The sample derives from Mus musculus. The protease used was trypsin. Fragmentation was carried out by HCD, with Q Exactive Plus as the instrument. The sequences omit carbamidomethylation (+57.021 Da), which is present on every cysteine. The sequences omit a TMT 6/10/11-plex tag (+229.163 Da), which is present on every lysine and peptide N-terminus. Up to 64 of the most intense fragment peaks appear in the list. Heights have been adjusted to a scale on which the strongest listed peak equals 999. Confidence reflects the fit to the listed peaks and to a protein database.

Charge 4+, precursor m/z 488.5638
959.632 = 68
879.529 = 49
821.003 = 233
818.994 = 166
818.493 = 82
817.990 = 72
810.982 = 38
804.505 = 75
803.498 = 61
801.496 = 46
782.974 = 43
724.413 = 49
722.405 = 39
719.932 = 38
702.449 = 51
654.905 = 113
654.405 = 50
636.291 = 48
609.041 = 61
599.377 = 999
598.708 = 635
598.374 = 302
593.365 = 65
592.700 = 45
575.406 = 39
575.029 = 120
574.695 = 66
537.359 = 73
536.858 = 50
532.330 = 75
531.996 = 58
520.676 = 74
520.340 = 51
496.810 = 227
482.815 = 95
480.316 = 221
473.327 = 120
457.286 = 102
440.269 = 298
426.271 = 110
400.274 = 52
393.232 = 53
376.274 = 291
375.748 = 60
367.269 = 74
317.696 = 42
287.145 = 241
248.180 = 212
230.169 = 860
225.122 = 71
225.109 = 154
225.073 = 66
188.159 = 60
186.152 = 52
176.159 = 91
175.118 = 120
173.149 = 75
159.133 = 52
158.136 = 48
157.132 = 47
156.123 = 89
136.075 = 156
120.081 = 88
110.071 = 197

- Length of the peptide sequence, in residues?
  8 amino acid residues.

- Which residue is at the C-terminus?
  K, lysine.

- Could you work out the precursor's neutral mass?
  The m/z less the proton mass (1.00728), all multiplied by 4, is 1950.226 Da.

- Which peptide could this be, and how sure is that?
  YKELPEKK, probability 0.99

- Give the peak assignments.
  {"136.075": "imm(Y)", "230.169": "whole tag", "367.269": "y_2++", "375.748": "b_2++", "376.274": "y_1", "393.232": "b_1", "440.269": "b_3++", "480.316": "y_4++", "496.810": "b_4++", "520.340": "y_7+++", "520.676": "y_7+++ isotope", "536.858": "y_5++", "879.529": "b_3", "959.632": "y_4"}

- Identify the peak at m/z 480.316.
  m/z 480.316 is due to y_4++, that is, the last 4 residues (PEKK), charge 2+.